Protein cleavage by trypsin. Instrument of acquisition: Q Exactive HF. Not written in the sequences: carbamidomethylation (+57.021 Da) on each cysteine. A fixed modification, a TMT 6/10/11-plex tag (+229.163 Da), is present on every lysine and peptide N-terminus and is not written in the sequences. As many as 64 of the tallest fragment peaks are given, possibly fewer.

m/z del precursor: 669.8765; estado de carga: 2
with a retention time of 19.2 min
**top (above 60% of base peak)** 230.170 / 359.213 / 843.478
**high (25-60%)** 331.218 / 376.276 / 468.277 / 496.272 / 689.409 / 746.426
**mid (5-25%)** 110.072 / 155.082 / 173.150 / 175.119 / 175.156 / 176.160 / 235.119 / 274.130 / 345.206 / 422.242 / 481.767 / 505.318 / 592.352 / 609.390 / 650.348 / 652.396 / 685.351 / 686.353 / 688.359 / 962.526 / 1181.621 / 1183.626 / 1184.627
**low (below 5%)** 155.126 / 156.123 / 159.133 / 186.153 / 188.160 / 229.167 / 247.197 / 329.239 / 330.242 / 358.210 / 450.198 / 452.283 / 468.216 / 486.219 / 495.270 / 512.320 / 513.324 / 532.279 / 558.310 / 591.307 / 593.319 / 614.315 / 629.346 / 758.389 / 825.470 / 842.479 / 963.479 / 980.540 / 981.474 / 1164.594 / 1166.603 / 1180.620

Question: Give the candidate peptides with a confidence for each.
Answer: {"EHPGPSEK": "99%"}

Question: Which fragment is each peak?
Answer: 110.072 (Imm-H) | 155.082 (internal PG) | 230.170 (whole tag) | 235.119 (internal HP) | 331.218 (a1) | 345.206 (y4++) | 359.213 (b1) | 376.276 (y1) | 422.242 (y6++) | 468.277 (a2) | 481.767 (y7-H2O++) | 496.272 (b2) | 505.318 (y2) | 592.352 (y3) | 650.348 (b4) | 689.409 (y4) | 746.426 (y5) | 825.470 (y6-H2O) | 843.478 (y6) | 962.526 (y7-H2O) | 963.479 (b7) | 980.540 (y7)

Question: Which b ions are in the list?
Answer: b1, b2, b4 and b7.

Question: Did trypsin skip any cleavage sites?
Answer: None were missed.

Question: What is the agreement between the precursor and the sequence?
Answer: Calculated m/z: 669.8745; error: +2.9 ppm.

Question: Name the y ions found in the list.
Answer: y1, y2, y3, y4, y5, y6 and y7.